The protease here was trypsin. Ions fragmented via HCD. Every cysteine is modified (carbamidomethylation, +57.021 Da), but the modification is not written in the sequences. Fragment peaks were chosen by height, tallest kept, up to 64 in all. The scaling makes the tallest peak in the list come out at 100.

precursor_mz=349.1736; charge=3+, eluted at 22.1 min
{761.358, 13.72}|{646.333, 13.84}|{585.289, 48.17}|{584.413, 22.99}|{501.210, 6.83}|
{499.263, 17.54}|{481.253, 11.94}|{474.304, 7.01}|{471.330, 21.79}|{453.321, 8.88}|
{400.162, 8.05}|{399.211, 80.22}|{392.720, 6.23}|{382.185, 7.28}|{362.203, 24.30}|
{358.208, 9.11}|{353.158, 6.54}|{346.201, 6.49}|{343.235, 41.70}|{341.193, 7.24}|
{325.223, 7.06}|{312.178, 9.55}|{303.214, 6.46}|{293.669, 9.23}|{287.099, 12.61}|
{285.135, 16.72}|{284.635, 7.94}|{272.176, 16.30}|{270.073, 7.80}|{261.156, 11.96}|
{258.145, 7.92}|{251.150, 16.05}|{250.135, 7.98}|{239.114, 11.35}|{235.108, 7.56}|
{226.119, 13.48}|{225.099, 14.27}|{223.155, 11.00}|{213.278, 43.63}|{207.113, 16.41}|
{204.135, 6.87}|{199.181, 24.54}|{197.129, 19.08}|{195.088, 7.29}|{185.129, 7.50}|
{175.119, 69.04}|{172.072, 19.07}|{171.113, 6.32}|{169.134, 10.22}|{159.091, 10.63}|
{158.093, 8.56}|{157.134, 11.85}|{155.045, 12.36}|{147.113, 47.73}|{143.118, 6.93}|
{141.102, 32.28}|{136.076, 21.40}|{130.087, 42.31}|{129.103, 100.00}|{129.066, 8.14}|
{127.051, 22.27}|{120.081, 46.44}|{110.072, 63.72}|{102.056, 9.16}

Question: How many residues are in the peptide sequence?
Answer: Number of residues: 9.

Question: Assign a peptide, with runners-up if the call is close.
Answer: LGNDFHTNK (prob. 0.99)

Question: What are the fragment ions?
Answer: 129.103 (y1-H2O+); 110.072 (immonium H); 147.113 (y1+); 120.081 (immonium F); 130.087 (y1-NH3+); 362.203 (y3+); 499.263 (y4+); 646.333 (y5+); 761.358 (y6+); 287.099 (int. GND); 261.156 (y2+); 481.253 (y4-H2O+); 400.162 (int. DFH); 250.135 (y4++); 143.118 (a2+); 501.210 (int. DFHT); 353.158 (int. HTN); 171.113 (b2+)

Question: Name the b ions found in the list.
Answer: b2.

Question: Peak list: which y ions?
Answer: y1, y2, y3, y4, y5 and y6.

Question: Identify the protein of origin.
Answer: Small ribosomal subunit protein eS17 (RPS17, P08708, Homo sapiens), residues 24 to 32 (not unique: other genes encoding it, 1).

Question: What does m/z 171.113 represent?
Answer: The peak at m/z 171.113 is b2+: the first 2 residues (LG), charge 1+.